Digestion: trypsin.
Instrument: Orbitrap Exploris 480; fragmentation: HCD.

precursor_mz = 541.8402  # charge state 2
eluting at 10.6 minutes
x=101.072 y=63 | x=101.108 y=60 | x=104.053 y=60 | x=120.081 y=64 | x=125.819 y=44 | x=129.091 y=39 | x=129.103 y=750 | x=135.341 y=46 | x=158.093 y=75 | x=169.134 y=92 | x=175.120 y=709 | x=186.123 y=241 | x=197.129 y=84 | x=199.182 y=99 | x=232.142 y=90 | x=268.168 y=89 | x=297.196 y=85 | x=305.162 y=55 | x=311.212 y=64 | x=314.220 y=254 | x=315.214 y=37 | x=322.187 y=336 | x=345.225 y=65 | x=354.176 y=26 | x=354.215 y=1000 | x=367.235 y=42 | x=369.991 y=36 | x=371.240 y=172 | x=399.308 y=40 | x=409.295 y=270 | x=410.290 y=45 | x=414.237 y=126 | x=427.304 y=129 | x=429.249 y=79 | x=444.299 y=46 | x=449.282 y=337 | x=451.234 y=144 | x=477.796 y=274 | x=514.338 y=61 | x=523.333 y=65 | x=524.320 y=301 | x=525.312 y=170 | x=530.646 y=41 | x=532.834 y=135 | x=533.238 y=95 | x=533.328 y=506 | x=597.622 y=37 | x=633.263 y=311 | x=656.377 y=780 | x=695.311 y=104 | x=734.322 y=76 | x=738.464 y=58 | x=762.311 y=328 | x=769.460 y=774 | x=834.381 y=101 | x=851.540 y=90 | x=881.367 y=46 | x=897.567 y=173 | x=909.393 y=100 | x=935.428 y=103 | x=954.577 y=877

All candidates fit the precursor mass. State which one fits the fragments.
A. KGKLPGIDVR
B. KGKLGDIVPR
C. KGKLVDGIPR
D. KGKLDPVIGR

Candidate D. Ion types: b and y; matched: 10 for A, 11 for B, 10 for C and 13 for D.

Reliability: firm, 99%
Marked peaks: [(101.108, "a1"), (158.093, "y1-NH3"), (169.134, "internal-PV-CO"), (175.120, "y1"), (186.123, "b2"), (197.129, "internal-PV"), (232.142, "y2"), (297.196, "b3-NH3"), (314.220, "b3"), (345.225, "y3"), (367.235, "internal-PVIG"), (399.308, "a4"), (409.295, "b4-H2O"), (414.237, "internal-GKLD"), (427.304, "b4"), (444.299, "y4"), (449.282, "y8²⁺"), (477.796, "y9²⁺"), (524.320, "b5-H2O"), (525.312, "b5-NH3"), (532.834, "precursor-H2O²⁺"), (533.328, "precursor-NH3²⁺"), (656.377, "y6"), (769.460, "y7"), (851.540, "b8"), (954.577, "y9")]